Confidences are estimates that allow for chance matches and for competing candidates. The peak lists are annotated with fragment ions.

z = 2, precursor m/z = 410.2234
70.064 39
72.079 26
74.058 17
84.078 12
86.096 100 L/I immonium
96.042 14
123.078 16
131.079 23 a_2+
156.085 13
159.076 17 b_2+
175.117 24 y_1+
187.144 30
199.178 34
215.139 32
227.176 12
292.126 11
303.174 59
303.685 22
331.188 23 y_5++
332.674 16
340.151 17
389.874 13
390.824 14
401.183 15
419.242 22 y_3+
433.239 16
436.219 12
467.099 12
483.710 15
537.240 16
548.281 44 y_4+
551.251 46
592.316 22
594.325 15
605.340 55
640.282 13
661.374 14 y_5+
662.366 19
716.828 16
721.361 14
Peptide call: ASLEMLR [high]
PTMs: none
Formula: C34H62N10O11S
Precursor mass error: +0.3 ppm
Explained intensity: 28%
Bonds covered: 4 of 6
From protein: Carboxypeptidase (L484_020625, W9SXH8)
Residues: 492-498
Observed mass: 818.432 Da
Stretches of unproven order: A1-S2, M5-L6

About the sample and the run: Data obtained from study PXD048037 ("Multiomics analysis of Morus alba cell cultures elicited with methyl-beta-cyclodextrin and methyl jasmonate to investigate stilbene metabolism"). Species: Morus alba. Recorded for this sample: material: suspension culture cells; extract: total protein, phenol extraction, tryptic digest. Digestion of the proteins employed trypsin. Instrument: 6550 iFunnel Q-TOF LC/MS; fragmentation: CID.